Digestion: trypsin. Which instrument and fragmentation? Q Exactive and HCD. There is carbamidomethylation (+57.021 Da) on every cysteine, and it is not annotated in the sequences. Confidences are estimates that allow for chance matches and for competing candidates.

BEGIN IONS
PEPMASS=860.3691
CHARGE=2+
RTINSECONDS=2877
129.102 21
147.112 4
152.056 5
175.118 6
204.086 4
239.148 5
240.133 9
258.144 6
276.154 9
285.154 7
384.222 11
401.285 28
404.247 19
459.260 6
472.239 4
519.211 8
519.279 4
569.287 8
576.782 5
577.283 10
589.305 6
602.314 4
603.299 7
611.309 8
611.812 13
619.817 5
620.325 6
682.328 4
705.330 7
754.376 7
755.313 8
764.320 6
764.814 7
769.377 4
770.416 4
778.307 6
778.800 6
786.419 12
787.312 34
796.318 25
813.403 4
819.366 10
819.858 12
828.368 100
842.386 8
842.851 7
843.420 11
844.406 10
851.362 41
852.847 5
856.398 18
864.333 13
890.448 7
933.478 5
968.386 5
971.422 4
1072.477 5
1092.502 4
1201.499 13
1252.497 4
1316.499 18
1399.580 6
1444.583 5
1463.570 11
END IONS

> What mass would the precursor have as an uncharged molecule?
1718.724 Da = 2 × (m/z − 1.00728).

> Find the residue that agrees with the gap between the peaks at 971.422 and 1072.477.
gap=101.055; residue=threonine (T); residue mass=101.048

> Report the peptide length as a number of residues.
The peptide is 14 residues long.

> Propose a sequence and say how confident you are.
KQM[Oxidation]DETDSSYDKEK
Probability: 0.99

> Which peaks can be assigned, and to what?
147.112	y1
276.154	y2
404.247	y3
519.279	y4
682.328	y5
769.377	y6
856.398	y7
971.422	y8
1072.477	y9
1201.499	y10
1463.570	y12
796.318	y13^2+
519.211	b4
864.333	b7
1316.499	b11
1444.583	b12
787.312	b13^2+
129.102	y1-18
258.144	y2-18
1399.580	y12-64
764.320	y13-64^2+
239.148	b2-18
240.133	b2-17
778.307	b13-18^2+
778.800	b13-17^2+
828.368	prec-64^2+
851.362	prec-18^2+

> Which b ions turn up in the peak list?
b4, b7, b11, b12 and b13.

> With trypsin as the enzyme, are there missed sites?
missed=2; after K1 and K12.

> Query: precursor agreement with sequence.
Expected m/z 860.3725; deviation -4.0 ppm.